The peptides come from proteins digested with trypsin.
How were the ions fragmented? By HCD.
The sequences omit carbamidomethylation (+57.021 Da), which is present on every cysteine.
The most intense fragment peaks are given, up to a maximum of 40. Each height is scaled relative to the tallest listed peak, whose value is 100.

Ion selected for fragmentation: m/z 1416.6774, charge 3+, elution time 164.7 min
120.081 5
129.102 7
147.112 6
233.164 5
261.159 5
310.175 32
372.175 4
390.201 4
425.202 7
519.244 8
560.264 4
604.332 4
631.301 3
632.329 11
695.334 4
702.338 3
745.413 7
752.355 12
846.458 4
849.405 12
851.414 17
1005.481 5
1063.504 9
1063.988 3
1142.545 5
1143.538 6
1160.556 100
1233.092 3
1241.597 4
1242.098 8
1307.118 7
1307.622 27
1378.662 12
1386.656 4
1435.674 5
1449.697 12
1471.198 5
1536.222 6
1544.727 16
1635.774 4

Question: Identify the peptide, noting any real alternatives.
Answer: FLEELLTTQCDRFSQEEIKNMWAAFPPDVGGNVDYK (confidence 0.99)

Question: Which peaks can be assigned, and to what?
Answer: y1 at 147.112, y2 at 310.175, y3 at 425.202, y6 at 695.334, y7 at 752.355, y10 at 1063.504, y11 at 1160.556, y12 at 1307.622, y13 at 1378.662, y14 at 1449.697, y15 at 1635.774, b2 at 261.159, b3 at 390.201, b4 at 519.244, b5 at 632.329, b6 at 745.413, b7 at 846.458, b17^2 at 1063.988, b20^2 at 1241.597, b21^2 at 1307.118, b23^2 at 1435.674, b24^2 at 1471.198, b25^2 at 1544.727, y1-H2O at 129.102, y11-H2O at 1142.545, y11-NH3 at 1143.538, b20-NH3^2 at 1233.092, b25-NH3^2 at 1536.222, a2 at 233.164, a5 at 604.332, int. LEE at 372.175, int. KNMW at 560.264, immonium F at 120.081, b20^2 M+1 at 1242.098

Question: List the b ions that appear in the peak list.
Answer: b2, b3, b4, b5, b6, b7, b17, b20, b21, b23, b24 and b25.